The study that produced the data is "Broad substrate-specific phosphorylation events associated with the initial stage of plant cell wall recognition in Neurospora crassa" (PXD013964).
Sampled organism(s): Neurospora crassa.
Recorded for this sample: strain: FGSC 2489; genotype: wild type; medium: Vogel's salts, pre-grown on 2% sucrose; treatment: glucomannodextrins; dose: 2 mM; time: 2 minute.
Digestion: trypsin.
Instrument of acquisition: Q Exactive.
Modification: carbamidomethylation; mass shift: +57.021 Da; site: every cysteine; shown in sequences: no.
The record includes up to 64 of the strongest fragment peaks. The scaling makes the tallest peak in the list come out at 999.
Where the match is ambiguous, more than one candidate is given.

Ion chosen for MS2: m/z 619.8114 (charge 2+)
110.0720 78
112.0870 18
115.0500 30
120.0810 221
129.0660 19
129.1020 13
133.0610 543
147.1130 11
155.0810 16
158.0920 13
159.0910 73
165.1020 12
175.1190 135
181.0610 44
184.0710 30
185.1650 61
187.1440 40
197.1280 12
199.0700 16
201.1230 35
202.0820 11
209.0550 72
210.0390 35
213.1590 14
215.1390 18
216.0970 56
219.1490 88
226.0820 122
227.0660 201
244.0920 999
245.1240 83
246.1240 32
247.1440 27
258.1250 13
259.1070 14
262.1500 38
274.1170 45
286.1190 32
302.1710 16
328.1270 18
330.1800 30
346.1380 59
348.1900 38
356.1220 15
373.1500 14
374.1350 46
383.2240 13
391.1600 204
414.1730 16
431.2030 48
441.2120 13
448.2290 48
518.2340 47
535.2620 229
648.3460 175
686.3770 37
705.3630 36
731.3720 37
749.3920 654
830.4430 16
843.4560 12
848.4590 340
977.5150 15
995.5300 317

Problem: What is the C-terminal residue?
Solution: R, arginine.

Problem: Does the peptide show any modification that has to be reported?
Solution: No, there is none to report.

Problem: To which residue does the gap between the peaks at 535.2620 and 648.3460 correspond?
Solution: The residue mass of leucine or isoleucine (L/I) is 113.0841, which matches the gap of 113.0840.

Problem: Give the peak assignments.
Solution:
* 244.0920 = b2
* 749.3920 = y6
* 848.4590 = y7
* 995.5300 = y8
* 535.2620 = y4
* 120.0810 = imm(F)
* 391.1600 = b3
* 227.0660 = b2-NH3
* 648.3460 = y5
* 175.1190 = y1
* 226.0820 = b2-H2O
* 219.1490 = internal FV-CO
* 245.1240 = y2-NH3
* 159.0910 = imm(W)
* 216.0970 = a2
* 431.2030 = y3-NH3
* 448.2290 = y3
* 518.2340 = y4-NH3
* 374.1350 = b3-NH3
* 274.1170 = internal SW
* 187.1440 = internal TI-CO
* 348.1900 = internal FVT
* 262.1500 = y2
* 201.1230 = internal VT
* 246.1240 = internal SW-CO
* 330.1800 = internal FVT-H2O
* 247.1440 = internal FV
* 215.1390 = internal TI
* 112.0870 = imm(R-NH3)
* 830.4430 = y7-H2O
* 302.1710 = internal TIS
* 977.5150 = y8-H2O
* 373.1500 = b3-H2O
* 158.0920 = y1-NH3
* 197.1280 = internal TI-H2O

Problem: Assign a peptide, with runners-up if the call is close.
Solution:
1. DQFVTISWSR (high)

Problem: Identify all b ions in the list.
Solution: b2 and b3.